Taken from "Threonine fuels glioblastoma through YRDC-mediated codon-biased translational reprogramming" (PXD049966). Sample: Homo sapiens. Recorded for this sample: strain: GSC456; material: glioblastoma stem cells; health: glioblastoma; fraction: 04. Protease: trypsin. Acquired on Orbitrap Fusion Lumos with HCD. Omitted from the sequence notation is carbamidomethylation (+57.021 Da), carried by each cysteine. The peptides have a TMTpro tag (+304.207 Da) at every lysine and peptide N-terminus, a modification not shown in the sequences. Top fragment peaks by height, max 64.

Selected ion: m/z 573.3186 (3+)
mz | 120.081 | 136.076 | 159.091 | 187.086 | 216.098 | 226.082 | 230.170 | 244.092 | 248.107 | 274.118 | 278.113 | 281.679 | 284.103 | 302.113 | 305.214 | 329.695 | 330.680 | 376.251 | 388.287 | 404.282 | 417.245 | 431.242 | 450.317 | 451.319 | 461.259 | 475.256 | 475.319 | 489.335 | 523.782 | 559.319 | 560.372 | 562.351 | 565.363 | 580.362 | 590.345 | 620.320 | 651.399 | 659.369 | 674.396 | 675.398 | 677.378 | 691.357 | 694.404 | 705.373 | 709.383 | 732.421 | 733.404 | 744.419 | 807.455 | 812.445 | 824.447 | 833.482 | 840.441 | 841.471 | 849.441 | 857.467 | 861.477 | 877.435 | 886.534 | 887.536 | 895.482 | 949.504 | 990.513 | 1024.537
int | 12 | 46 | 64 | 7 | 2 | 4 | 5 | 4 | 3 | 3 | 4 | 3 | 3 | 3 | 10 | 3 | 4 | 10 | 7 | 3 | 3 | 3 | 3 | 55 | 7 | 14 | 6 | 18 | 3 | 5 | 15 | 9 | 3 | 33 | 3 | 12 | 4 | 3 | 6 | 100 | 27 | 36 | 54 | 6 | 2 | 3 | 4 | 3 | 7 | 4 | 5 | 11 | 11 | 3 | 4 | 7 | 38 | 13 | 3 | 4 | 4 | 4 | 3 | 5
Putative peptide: AIADWYNEK
Conf.: 99%
Formula: C67[13C]14H122N14[15N]4O22
Precursor mass error: +0.4 ppm
Matched intensity: 70%
Bonds covered: 8 of 8
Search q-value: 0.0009
Protein: RNA-binding protein RO60 (RO60, P10155)
Taxon: Homo sapiens
Residues the ladder does not order: none
Fragment matches:
mz,ion
136.08,Y immonium
159.09,W immonium
216.10,int. NE-CO
226.08,int. NE-H2O
244.09,int. NE
274.12,int. DW-CO
278.11,int. YN
281.68,y2-H2O++
302.11,int. DW
305.21,whole tag
376.25,b1
451.32,y1
489.34,b2
560.37,b3
562.35,y2-H2O
580.36,y2
675.40,b4
677.38,y3-NH3
694.40,y3
833.48,a5
840.44,y4-NH3
857.47,y4
861.48,b5
1024.54,b6